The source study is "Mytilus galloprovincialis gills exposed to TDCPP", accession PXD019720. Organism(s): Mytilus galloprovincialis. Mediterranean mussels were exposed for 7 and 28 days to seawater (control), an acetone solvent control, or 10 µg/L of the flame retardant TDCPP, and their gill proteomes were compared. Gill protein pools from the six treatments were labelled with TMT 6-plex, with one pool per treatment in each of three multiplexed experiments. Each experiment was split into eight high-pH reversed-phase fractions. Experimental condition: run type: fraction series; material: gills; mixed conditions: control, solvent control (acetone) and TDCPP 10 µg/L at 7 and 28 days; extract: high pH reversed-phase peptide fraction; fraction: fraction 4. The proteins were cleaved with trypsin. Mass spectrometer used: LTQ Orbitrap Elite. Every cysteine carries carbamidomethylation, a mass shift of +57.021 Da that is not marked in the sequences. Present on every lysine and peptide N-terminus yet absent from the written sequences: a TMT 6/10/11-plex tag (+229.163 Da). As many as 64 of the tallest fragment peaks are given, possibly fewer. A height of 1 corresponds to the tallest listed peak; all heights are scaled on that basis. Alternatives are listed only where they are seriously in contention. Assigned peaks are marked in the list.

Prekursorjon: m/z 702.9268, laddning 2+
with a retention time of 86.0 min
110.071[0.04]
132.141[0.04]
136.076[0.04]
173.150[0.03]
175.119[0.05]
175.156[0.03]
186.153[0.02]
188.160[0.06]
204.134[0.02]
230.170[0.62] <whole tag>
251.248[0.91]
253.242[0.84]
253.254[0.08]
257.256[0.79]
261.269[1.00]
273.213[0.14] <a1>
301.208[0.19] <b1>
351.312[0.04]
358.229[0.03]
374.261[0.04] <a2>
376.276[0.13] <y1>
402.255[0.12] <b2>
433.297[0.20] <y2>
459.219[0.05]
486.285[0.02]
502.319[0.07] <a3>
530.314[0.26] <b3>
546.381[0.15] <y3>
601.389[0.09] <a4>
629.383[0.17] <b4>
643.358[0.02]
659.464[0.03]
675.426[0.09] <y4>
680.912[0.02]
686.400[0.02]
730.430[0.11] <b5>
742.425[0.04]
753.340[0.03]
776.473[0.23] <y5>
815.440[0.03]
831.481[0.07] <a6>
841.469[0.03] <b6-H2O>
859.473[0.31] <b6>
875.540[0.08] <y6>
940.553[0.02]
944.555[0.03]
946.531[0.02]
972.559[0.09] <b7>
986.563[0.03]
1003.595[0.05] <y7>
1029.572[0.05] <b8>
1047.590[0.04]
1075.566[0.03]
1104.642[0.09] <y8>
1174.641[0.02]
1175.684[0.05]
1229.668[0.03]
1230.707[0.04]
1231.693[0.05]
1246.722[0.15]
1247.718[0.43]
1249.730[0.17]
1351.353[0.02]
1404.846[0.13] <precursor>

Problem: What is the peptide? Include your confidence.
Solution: ATQVTEIGK
Chance of being right: 99%

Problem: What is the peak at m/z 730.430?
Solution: The peak at m/z 730.430 belongs to b5, i.e. the first 5 residues (ATQVT), charge 1+.

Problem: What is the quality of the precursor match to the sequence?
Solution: Expected m/z 702.9268; deviation +0.1 ppm.